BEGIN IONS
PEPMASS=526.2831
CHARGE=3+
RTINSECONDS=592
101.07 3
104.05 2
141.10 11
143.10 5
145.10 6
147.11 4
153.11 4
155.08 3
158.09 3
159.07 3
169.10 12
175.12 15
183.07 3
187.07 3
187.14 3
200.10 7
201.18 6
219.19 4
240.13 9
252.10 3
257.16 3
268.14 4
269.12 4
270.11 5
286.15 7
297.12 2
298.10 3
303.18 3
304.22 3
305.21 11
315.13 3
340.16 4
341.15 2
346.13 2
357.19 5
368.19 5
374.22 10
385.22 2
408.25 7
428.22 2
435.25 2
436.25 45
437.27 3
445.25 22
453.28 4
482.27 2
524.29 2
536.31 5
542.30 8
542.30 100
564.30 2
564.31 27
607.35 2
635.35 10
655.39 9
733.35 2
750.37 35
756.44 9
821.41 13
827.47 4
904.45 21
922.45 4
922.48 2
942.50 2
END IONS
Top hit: (+304.21)-MQADATLPAAQR
Conf.: very strong
Modified residues: an iTRAQ 8-plex tag on the N-terminus | Molecular formula: C59[13C]7H113N20[15N]O21S | Monoisotopic mass: 1575.8346 Da | Error: -4.5 ppm | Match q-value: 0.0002 | Measured neutral mass: 1575.827 Da
Interpreted peaks: y1 (175.12); y2 (303.18); y3 (374.22); y4 (445.25); y5 (542.30); y6 (655.39); y7 (756.44); y8 (827.47); y9 (942.50); b1 (436.25); b2 (564.31); b3 (635.35); b4 (750.37); b5 (821.41); b6 (922.45); y1-NH3 (158.09); y2-NH3 (286.15); y3-NH3 (357.19); y4-NH3 (428.22); b4-NH3 (733.35); b6-H2O (904.45); a1 (408.25); a2 (536.31); a3 (607.35); internal PA (169.10); internal AD (187.07); internal QA (200.10); internal PAA (240.13); internal QAD (315.13); internal PAAQ (368.19); immonium Q (101.07); immonium M (104.05); whole tag (305.21)

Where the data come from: Sample species: Arachis hypogaea. Sample conditions: run type: fraction series; material: shell; extract: high-pH reversed-phase peptide fraction; itraq channels: mixed treatment conditions. Enzymatic digestion was performed using trypsin. Tandem mass spectra were obtained on TripleTOF 5600.